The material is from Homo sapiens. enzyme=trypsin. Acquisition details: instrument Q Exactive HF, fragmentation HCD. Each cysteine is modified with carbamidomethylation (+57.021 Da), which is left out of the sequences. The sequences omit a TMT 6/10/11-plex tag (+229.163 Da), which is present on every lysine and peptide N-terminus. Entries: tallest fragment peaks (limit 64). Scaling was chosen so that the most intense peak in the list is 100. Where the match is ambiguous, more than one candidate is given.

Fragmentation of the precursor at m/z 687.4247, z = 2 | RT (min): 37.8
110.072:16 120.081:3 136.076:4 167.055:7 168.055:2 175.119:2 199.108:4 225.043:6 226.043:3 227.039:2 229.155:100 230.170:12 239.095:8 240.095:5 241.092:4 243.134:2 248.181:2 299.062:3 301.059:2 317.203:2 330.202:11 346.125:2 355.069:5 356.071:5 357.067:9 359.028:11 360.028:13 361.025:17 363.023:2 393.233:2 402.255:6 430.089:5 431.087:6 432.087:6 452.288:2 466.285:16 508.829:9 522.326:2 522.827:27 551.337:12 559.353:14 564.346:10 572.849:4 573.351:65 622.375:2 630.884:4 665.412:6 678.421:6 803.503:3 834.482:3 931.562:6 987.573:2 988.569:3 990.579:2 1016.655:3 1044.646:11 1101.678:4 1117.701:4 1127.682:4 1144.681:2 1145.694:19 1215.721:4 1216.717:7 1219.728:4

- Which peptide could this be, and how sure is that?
  SKEQLTPL
Match confidence: strong, 95%

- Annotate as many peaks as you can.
  internal TP	199.108
y(2)	229.155
cleaved tag	230.170
b(1)	317.203
y(3)	330.202
b(4)^2+	466.285
b(5)^2+	522.827
b(6)-H2O^2+	564.346
b(6)^2+	573.351
precursor-H2O^2+	678.421
b(3)	803.503
b(4)	931.562
a(5)	1016.655
b(5)	1044.646
a(6)	1117.701
b(6)-H2O	1127.682
b(6)	1145.694

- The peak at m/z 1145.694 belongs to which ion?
  mz=1145.694; ion=b(6); description=the first 6 residues (SKEQLT), charge 1+

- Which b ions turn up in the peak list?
  b1, b3, b4, b5 and b6.

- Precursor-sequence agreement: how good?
  The error is +1.2 ppm relative to the theoretical m/z of 687.4239.

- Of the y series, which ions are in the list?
  y2 and y3.